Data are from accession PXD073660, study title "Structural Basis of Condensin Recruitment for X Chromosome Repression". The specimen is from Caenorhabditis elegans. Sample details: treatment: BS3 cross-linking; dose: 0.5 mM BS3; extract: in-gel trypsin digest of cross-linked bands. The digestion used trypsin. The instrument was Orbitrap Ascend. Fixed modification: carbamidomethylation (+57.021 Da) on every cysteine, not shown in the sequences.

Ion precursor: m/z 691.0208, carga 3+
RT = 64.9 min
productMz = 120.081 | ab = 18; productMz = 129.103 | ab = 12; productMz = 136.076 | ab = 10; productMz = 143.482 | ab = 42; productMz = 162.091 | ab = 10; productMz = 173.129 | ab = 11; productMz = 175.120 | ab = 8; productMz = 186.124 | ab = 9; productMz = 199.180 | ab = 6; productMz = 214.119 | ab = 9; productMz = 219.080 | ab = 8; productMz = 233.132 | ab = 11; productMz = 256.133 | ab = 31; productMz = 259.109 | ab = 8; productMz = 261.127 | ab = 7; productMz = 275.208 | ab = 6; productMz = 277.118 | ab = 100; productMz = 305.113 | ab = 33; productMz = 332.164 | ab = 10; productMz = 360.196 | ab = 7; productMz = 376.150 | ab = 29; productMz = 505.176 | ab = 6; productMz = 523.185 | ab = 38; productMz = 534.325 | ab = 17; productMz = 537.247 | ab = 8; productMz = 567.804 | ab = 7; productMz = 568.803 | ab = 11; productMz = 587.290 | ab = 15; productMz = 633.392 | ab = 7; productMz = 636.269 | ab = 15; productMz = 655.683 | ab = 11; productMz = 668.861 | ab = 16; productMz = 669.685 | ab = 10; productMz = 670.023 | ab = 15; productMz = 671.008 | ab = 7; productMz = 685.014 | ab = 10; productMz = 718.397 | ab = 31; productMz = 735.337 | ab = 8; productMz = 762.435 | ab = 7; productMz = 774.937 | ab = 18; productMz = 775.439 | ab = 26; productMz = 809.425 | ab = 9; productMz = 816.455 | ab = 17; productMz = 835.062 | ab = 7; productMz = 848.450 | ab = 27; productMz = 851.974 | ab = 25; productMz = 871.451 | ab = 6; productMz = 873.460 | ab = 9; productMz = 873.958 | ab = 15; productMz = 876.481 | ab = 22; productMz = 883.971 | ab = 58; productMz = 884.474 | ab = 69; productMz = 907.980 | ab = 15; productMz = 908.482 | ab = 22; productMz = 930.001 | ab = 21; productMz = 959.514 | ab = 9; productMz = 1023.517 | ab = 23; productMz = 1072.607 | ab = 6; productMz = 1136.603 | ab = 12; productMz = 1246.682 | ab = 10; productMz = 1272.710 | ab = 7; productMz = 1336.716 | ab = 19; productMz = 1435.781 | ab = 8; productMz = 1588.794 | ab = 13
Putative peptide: [Acetyl]-DYAMIVSLLM[Oxidation]NEVTSAKK [75%]; else none of these [25%]
Precursor neutral mass: 2070.041 Da
Ions assigned:
productMz = 120.081 | ab = 18 | id = unassigned; productMz = 129.103 | ab = 12 | id = y1-H2O; productMz = 136.076 | ab = 10 | id = Y immonium; productMz = 143.482 | ab = 42 | id = unassigned; productMz = 162.091 | ab = 10 | id = unassigned; productMz = 173.129 | ab = 11 | id = unassigned; productMz = 175.120 | ab = 8 | id = unassigned; productMz = 186.124 | ab = 9 | id = unassigned; productMz = 199.180 | ab = 6 | id = unassigned; productMz = 214.119 | ab = 9 | id = unassigned; productMz = 219.080 | ab = 8 | id = unassigned; productMz = 233.132 | ab = 11 | id = unassigned; productMz = 256.133 | ab = 31 | id = unassigned; productMz = 259.109 | ab = 8 | id = unassigned; productMz = 261.127 | ab = 7 | id = unassigned; productMz = 275.208 | ab = 6 | id = y2; productMz = 277.118 | ab = 100 | id = unassigned; productMz = 305.113 | ab = 33 | id = unassigned; productMz = 332.164 | ab = 10 | id = unassigned; productMz = 360.196 | ab = 7 | id = unassigned; productMz = 376.150 | ab = 29 | id = unassigned; productMz = 505.176 | ab = 6 | id = b4-H2O; productMz = 523.185 | ab = 38 | id = b4; productMz = 534.325 | ab = 17 | id = y5; productMz = 537.247 | ab = 8 | id = unassigned; productMz = 567.804 | ab = 7 | id = unassigned; productMz = 568.803 | ab = 11 | id = y10++; productMz = 587.290 | ab = 15 | id = unassigned; productMz = 633.392 | ab = 7 | id = y6; productMz = 636.269 | ab = 15 | id = b5; productMz = 655.683 | ab = 11 | id = unassigned; productMz = 668.861 | ab = 16 | id = y12++; productMz = 669.685 | ab = 10 | id = precursor-CH4SO+++; productMz = 670.023 | ab = 15 | id = precursor-CH4SO+++ iso1; productMz = 671.008 | ab = 7 | id = unassigned; productMz = 685.014 | ab = 10 | id = precursor-H2O+++; productMz = 718.397 | ab = 31 | id = y13++; productMz = 735.337 | ab = 8 | id = b6; productMz = 762.435 | ab = 7 | id = y7; productMz = 774.937 | ab = 18 | id = y14++; productMz = 775.439 | ab = 26 | id = y14++ iso1; productMz = 809.425 | ab = 9 | id = unassigned; productMz = 816.455 | ab = 17 | id = unassigned; productMz = 835.062 | ab = 7 | id = unassigned; productMz = 848.450 | ab = 27 | id = unassigned; productMz = 851.974 | ab = 25 | id = unassigned; productMz = 871.451 | ab = 6 | id = unassigned; productMz = 873.460 | ab = 9 | id = unassigned; productMz = 873.958 | ab = 15 | id = unassigned; productMz = 876.481 | ab = 22 | id = y8; productMz = 883.971 | ab = 58 | id = unassigned; productMz = 884.474 | ab = 69 | id = unassigned; productMz = 907.980 | ab = 15 | id = unassigned; productMz = 908.482 | ab = 22 | id = unassigned; productMz = 930.001 | ab = 21 | id = unassigned; productMz = 959.514 | ab = 9 | id = y9-CH4SO; productMz = 1023.517 | ab = 23 | id = y9; productMz = 1072.607 | ab = 6 | id = unassigned; productMz = 1136.603 | ab = 12 | id = y10; productMz = 1246.682 | ab = 10 | id = unassigned; productMz = 1272.710 | ab = 7 | id = y12-CH4SO; productMz = 1336.716 | ab = 19 | id = y12; productMz = 1435.781 | ab = 8 | id = y13; productMz = 1588.794 | ab = 13 | id = unassigned